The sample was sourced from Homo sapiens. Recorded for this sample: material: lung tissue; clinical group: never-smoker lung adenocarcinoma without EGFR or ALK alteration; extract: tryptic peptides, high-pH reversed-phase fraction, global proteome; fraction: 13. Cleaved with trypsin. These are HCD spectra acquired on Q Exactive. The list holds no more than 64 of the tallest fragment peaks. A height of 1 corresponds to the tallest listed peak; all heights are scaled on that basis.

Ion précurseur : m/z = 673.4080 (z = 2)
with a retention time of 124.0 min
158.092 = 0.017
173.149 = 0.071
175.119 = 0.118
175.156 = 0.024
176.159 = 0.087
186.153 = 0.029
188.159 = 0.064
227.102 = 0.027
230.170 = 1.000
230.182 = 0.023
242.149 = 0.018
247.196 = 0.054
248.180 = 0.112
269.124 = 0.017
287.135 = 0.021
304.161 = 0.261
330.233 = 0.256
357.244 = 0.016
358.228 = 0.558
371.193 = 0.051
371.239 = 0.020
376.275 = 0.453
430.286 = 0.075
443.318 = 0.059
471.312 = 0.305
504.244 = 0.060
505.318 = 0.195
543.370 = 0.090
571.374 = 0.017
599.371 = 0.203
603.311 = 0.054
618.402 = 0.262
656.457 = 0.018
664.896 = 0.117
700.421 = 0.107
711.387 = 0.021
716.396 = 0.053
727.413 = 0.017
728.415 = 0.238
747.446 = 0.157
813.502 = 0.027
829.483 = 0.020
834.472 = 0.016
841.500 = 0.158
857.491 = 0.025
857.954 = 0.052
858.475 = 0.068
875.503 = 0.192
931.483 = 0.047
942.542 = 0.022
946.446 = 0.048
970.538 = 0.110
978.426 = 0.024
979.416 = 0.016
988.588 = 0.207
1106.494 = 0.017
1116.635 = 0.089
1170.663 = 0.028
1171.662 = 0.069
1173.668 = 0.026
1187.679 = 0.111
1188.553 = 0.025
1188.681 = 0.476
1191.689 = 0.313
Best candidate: [TMT6plex]-QLQELEK[TMT6plex]
Confidence: leaning, 75%
Runners-up: [TMT6plex]-QIQELEK[TMT6plex] [doubtful, 20%]
Precursor neutral mass: 1344.801 Da
Matched peaks (top candidate):
- tag ion, 230.170
- LQ internal, 242.149
- a1, 330.233
- b1, 358.228
- LQE internal, 371.193
- y1, 376.275
- a2, 443.318
- b2, 471.312
- y2, 505.318
- a3, 571.374
- b3, 599.371
- y3, 618.402
- parent-17(2+), 664.896
- a4, 700.421
- b4-17, 711.387
- b4, 728.415
- y4, 747.446
- a5, 813.502
- b5, 841.500
- y5-18, 857.491
- y5-17, 858.475
- y5, 875.503
- a6, 942.542
- b6, 970.538
- y6, 988.588
Probable second peptide in the scan: [TMT6plex]-NC[Carbamidomethyl]VLLSRPEISTDER, charge 3, m/z 673.35; its peaks: y1 175.119, y2 304.161, b2 504.244, b3 603.311, b4 716.396, b5 829.483, y8 946.446